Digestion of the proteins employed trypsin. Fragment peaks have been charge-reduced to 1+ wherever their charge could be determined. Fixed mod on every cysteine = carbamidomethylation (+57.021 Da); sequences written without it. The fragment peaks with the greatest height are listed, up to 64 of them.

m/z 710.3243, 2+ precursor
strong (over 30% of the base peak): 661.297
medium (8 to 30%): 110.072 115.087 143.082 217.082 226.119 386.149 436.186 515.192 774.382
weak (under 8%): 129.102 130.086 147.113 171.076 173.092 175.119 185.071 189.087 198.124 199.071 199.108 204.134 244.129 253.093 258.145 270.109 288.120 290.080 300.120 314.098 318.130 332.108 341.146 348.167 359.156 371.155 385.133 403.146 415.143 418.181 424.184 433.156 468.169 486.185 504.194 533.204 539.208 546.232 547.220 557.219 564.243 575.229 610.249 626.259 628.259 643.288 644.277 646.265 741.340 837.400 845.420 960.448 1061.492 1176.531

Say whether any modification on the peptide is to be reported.
Modifications to report: none.

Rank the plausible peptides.
AATDTDAIPQCEK
Confidence: 99%

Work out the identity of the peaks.
115.09 [a_2], 129.10 [y_1-H2O], 130.09 [y_1-NH3], 143.08 [b_2], 147.11 [y_1], 173.09 [AT internal], 189.09 [TD-CO internal], 199.07 [TD-H2O internal], 217.08 [TD internal], 226.12 [b_3-H2O], 244.13 [b_3], 258.15 [y_2-H2O], 270.11 [ATD-H2O internal], 288.12 [ATD internal], 290.08 [CE internal], 300.12 [TDT-H2O internal], 314.10 [DTD-H2O internal], 318.13 [TDT internal], 332.11 [DTD internal], 341.15 [b_4-H2O], 359.16 [b_4], 386.15 [PQC internal], 403.15 [DTDA internal], 433.16 [TDTD internal], 436.19 [y_3], 515.19 [PQCE internal], 546.23 [y_4-H2O], 547.22 [y_4-NH3], 557.22 [b_6-H2O], 564.24 [y_4], 575.23 [b_6], 628.26 [b_7-H2O], 643.29 [y_5-H2O], 644.28 [y_5-NH3], 646.27 [b_7], 661.30 [y_5], 741.34 [b_8-H2O], 774.38 [y_6], 845.42 [y_7], 960.45 [y_8], 1061.49 [y_9], 1176.53 [y_10]

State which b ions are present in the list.
b2, b3, b4, b6 and b7.

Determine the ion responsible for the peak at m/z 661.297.
What appears at m/z 661.297 is y_5, namely the last 5 residues (PQCEK), charge 1+.